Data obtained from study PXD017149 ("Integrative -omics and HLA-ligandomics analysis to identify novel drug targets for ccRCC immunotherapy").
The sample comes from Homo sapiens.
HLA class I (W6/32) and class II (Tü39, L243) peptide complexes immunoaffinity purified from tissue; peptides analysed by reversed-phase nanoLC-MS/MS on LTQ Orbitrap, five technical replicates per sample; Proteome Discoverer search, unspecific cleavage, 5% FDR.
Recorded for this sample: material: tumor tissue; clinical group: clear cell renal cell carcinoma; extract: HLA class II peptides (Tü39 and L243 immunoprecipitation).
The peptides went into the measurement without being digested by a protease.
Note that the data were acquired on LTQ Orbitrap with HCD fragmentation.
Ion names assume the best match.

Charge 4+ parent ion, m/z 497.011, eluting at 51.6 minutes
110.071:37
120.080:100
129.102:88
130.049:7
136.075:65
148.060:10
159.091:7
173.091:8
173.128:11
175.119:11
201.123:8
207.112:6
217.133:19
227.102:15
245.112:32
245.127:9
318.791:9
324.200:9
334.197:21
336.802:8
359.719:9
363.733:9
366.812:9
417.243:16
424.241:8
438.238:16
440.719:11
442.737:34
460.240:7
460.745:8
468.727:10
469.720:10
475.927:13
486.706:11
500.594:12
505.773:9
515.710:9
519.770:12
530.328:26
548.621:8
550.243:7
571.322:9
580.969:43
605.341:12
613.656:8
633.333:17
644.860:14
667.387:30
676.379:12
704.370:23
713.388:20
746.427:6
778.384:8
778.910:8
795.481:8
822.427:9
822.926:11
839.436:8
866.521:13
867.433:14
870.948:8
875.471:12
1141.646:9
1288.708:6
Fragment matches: 175.119 y1 | 417.243 y3 | 530.328 y4 | 667.387 y5 | 334.197 y5++ | 795.481 y6 | 866.521 y7 | 1141.646 y9 | 571.322 y9++ | 1288.708 y10 | 644.860 y10++ | 713.388 y11++ | 475.927 y11+++ | 778.910 y12++ | 822.427 y13++ | 548.621 y13+++ | 870.948 y14++ | 580.969 y14+++ | 460.240 y15++++ | 245.127 b2 | 217.133 a2 | 550.243 internal PPSMH | 110.071 Imm-H | 120.080 Imm-F | 822.926 y13++ isotope
Likeliest peptide: FPPSMHFFQAKHLIER
Probability correct: 0.99
Mods: none
Formula: C94H137N25O21S
Calculated monoisotopic mass: 1984.0142 Da
Matched intensity: 44%
Bonds covered: 13 of 15
Protein match: Adenosine deaminase 2 (ADA2, Q9NZK5)
Residues: 80-95
Species: Homo sapiens
Measured neutral mass: 1984.015 Da